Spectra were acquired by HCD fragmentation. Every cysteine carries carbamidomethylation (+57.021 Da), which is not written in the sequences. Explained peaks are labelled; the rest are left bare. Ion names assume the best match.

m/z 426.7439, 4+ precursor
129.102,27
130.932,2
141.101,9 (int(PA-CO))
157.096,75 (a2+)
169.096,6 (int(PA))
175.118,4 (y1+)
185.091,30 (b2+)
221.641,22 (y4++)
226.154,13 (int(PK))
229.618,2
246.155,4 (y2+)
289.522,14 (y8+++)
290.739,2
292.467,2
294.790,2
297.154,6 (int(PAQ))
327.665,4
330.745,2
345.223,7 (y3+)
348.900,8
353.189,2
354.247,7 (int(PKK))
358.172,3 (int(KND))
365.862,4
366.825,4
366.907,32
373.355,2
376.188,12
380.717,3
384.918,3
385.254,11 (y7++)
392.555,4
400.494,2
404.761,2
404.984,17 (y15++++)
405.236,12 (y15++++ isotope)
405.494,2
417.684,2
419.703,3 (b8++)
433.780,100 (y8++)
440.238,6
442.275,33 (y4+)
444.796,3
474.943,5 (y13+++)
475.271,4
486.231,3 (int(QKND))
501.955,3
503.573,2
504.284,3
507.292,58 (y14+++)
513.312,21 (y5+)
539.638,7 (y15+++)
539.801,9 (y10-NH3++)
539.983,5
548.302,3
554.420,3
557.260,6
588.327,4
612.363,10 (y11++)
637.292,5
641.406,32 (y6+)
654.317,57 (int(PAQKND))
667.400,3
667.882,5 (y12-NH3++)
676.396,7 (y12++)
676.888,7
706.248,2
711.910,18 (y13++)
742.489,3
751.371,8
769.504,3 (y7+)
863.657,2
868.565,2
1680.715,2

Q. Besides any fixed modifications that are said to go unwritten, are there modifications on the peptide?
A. No modification to report.

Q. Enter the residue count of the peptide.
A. Residue count: 16.

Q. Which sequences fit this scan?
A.
1. SPPAQKNDPKKAPVAR (prob. 0.99)